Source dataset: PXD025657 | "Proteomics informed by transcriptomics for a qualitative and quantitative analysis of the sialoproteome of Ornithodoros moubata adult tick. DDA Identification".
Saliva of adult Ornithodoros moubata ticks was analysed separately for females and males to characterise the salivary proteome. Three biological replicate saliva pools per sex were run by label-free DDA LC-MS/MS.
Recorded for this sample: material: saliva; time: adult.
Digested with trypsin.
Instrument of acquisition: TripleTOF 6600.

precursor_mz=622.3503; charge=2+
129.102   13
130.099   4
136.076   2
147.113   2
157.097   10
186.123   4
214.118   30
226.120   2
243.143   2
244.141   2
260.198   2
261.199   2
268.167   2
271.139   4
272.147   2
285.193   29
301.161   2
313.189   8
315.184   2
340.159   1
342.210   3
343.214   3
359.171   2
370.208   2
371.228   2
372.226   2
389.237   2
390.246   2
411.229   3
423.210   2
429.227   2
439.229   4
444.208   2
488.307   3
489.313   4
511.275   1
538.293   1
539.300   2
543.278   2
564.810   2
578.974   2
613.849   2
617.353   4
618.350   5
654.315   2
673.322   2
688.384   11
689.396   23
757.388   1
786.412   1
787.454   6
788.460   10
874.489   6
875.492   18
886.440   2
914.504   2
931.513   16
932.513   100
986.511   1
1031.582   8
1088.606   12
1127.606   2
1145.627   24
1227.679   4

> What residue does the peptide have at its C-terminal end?
The residue is lysine (K).

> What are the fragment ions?
147.113 is y1, 260.198 is y2, 389.237 is y3, 488.307 is y4, 617.353 is y5, 688.384 is y6, 787.454 is y7, 874.489 is y8, 931.513 is y9, 157.097 is b2, 214.118 is b3, 313.189 is b4, 370.208 is b5, 371.228 is y3-H2O, 429.227 is y8-NH3^2, 1127.606 is y12-NH3, 439.229 is b6-H2O, 538.293 is b7-H2O, 129.102 is a2, 186.123 is a3, 285.193 is a4, 271.139 is int GGVG

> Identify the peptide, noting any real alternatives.
- VGGVGSVAEVELK (high, 99%)